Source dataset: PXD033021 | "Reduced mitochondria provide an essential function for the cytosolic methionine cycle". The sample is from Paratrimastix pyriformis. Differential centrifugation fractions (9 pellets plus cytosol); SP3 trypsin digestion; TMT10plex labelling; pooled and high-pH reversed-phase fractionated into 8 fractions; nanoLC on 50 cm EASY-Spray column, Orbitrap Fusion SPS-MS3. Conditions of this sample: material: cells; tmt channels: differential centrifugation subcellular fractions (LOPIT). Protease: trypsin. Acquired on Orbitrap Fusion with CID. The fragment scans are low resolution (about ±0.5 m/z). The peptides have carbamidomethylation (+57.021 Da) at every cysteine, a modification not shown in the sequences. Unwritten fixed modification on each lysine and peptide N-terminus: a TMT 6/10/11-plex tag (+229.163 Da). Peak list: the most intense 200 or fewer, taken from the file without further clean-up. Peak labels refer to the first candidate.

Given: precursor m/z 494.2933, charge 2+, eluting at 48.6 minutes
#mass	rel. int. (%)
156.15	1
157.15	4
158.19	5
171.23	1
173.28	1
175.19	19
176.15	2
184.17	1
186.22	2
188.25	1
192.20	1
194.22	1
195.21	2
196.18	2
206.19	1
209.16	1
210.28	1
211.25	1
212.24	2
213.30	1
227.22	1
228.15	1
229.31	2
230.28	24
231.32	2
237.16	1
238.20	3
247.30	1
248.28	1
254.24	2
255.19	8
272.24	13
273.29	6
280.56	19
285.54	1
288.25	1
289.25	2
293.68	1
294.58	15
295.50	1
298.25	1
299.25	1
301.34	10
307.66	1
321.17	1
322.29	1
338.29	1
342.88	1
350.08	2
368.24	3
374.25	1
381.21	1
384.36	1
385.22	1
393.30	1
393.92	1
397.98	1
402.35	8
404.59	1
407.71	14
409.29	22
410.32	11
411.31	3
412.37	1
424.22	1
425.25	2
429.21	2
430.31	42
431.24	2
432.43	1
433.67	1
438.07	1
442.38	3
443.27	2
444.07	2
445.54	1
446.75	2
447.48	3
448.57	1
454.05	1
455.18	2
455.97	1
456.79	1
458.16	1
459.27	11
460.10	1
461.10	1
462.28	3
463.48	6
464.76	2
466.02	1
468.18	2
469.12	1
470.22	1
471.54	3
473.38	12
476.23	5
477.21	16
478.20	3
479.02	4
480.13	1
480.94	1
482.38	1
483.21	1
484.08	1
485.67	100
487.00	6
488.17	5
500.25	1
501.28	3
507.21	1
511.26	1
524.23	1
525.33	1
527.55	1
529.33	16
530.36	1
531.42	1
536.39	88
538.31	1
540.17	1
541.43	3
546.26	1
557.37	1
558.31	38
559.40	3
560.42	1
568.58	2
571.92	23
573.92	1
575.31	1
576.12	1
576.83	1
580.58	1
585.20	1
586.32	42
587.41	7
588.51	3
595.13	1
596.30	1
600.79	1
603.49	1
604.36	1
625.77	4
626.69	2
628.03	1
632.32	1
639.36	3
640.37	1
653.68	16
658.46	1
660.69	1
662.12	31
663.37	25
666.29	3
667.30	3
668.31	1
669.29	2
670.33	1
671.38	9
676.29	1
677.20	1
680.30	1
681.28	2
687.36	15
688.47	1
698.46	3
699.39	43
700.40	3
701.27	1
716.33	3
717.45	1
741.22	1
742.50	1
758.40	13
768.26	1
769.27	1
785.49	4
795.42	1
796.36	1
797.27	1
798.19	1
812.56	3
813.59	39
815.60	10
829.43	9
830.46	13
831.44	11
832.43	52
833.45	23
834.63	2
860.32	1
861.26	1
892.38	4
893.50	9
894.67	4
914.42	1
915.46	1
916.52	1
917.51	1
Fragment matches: [(485.67, "precursor-H2O 2+"), (699.39, "b5"), (430.31, "b2"), (586.32, "b4"), (813.59, "b6"), (558.31, "y5"), (230.28, "y4 2+"), (175.19, "y1"), (529.33, "b3"), (687.36, "y6"), (459.27, "y4"), (301.34, "b1"), (671.38, "a5"), (402.35, "y3 or a2"), (587.41, "b4 13C"), (785.49, "a6"), (157.15, "y1-H2O"), (501.28, "a3"), (559.40, "y5 13C"), (700.40, "b5 13C"), (431.24, "b2 13C"), (669.29, "y6-H2O"), (289.25, "y2"), (688.47, "y6 13C"), (460.10, "y4 13C"), (530.36, "b3 13C"), (670.33, "y6-H2O 13C")]
First choice: AEVGINR [99%]
Theoretical neutral mass: 986.5712 Da; Error: +0.9 ppm; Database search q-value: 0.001; Taxon: Paratrimastix pyriformis; Order taken from the database: none